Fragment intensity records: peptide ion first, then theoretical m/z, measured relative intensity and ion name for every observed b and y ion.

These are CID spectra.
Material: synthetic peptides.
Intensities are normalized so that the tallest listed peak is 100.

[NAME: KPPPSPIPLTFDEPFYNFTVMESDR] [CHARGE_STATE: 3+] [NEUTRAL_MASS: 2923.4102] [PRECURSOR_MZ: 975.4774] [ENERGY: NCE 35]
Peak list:
377.178; 8 y3
407.745; 2 b8++
492.726; 2 y8++
506.221; 15 y4
507.293; 3 b5
588.345; 2 b11++
637.261; 50 y5
645.858; 10 b12++
704.814; 1 y11++
710.380; 21 b13++
717.429; 14 b7
736.329; 22 y6
753.340; 100 y12++
758.906; 6 b14++
817.861; 9 y13++
832.440; 11 b15++
837.377; 41 y7
875.375; 2 y14++
913.972; 18 b16++
927.566; 7 b9
948.909; 5 y15++
984.445; 23 y8
999.433; 2 y16++
1028.614; 6 b10
1044.527; 27 b18++
1095.051; 10 b19++
1098.488; 40 y9
1104.501; 12 y18++
1144.586; 17 b20++
1175.682; 6 b11
1209.570; 6 y20++
1261.552; 21 y10
1274.627; 18 b22++
1290.709; 10 b12
1318.143; 5 b23++
1350.139; 15 y23++
1375.656; 5 b24++
1408.620; 6 y11
1419.752; 50 b13
1505.673; 33 y12
1634.716; 2 y13
1663.873; 2 b15
1749.742; 3 y14

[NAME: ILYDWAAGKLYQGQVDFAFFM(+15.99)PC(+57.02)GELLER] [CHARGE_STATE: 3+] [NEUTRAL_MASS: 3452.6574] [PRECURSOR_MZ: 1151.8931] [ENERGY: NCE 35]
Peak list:
417.246; 2 y3
487.242; 1 y8++
505.266; 1 b4
530.330; 4 y4
560.760; 2 y9++
634.294; 1 y10++
659.372; 1 y5
691.345; 3 b5
707.828; 5 y11++
711.874; 2 b12++
716.394; 4 y6
743.347; 2 y12++
762.382; 3 b6
804.414; 6 b14++
816.881; 5 y13++
833.419; 5 b7
853.949; 3 b15++
874.395; 5 y14++
876.424; 2 y7
890.441; 2 b8
911.462; 3 b16++
923.929; 2 y15++
973.477; 100 y8
984.996; 4 b17++
987.958; 2 y16++
1016.469; 8 y17++
1018.536; 6 b9
1020.515; 12 b18++
1080.498; 10 y18++
1094.049; 16 b19++
1120.513; 32 y9
1131.620; 10 b10
1167.583; 2 b20++
1218.572; 3 y20++
1241.101; 29 b21++
1267.581; 27 y10
1282.619; 3 y21++
1289.627; 2 b22++
1294.683; 9 b11
1311.130; 9 y22++
1346.649; 6 y23++
1369.643; 3 b23++
1382.167; 3 y24++
1398.153; 1 b24++
1414.649; 21 y11
1422.742; 10 b12
1462.675; 3 b25++
1475.207; 1 y25++
1479.763; 1 b13
1485.687; 9 y12
1519.217; 2 b26++
1575.759; 6 b27++
1607.822; 3 b14
1632.755; 3 y13
1640.280; 5 b28++
1706.890; 4 b15
1747.782; 3 y14
1821.917; 2 b16
1846.850; 1 y15
1968.985; 1 b17

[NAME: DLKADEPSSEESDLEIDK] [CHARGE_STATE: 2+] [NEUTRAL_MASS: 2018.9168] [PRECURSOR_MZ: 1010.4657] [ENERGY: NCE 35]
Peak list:
357.213; 3 b3
428.250; 15 b4
472.222; 3 b9++
504.266; 8 y4
539.251; 1 y9++
543.277; 50 b5
617.350; 3 y5
672.320; 9 b6
674.809; 2 y12++
702.294; 2 b13++
732.377; 3 y6
739.331; 1 y13++
758.836; 3 b14++
796.844; 1 y14++
819.409; 1 y7
832.363; 2 y15++
856.405; 2 b8
879.899; 7 b16++
896.410; 36 y16++
937.413; 19 b17++
943.437; 8 b9
948.452; 12 y8
952.952; 90 y17++
1072.479; 4 b10
1077.495; 6 y9
1288.554; 3 b12
1348.611; 9 y12
1403.581; 2 b13
1477.654; 100 y13
1516.665; 12 b14
1592.681; 13 y14
1663.718; 10 y15

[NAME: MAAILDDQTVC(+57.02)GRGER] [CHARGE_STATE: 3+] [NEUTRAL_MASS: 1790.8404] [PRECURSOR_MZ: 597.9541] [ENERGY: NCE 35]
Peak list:
175.119; 2 y1
203.085; 6 b2
274.122; 14 b3
367.672; 2 y6++
387.206; 8 b4
467.730; 1 y8++
500.290; 5 b5
531.759; 4 y9++
589.273; 6 y10++
646.786; 21 y11++
703.328; 53 y12++
759.870; 42 y13++
795.389; 100 y14++
830.907; 32 y15++

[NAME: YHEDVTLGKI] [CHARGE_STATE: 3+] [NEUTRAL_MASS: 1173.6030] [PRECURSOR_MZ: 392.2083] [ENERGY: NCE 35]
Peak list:
132.102; 6 y1
215.590; 17 b3++
260.197; 2 y2
266.179; 42 y5++
273.103; 1 b4++
301.130; 3 b2
315.713; 2 y6++
317.218; 62 y3
322.637; 15 b5++
373.226; 59 y7++
430.172; 100 b3
458.214; 3 b8++
506.277; 7 y9++
522.261; 31 b9++
531.350; 30 y5
545.199; 5 b4
644.267; 24 b5
745.445; 10 y7

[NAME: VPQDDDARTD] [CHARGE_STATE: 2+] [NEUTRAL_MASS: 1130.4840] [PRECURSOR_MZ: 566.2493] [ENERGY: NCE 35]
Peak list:
197.128; 2 b2
235.092; 1 y2
325.187; 1 b3
391.194; 2 y3
440.214; 3 b4
449.207; 3 b8++
462.231; 19 y4
468.189; 5 y8++
499.731; 5 b9++
516.715; 100 y9++
555.241; 3 b5
577.258; 4 y5
670.268; 13 b6
692.285; 6 y6
807.312; 13 y7
935.370; 12 y8
1032.423; 2 y9

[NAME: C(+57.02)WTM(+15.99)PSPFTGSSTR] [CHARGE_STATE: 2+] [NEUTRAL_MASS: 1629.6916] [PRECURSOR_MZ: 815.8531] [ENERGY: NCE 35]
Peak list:
347.117; 12 b2
363.199; 3 y3
448.165; 9 b3
450.231; 2 y4
507.252; 8 y5
518.757; 2 y10++
592.274; 4 y11++
595.200; 21 b4
608.300; 8 y6
642.798; 4 y12++
735.838; 2 y13++
755.368; 1 y7
779.285; 7 b6
852.421; 19 y8
939.453; 4 y9
1023.406; 4 b8
1036.506; 100 y10
1124.454; 2 b9
1183.541; 13 y11
1268.507; 1 b11
1284.589; 18 y12
1456.587; 1 b13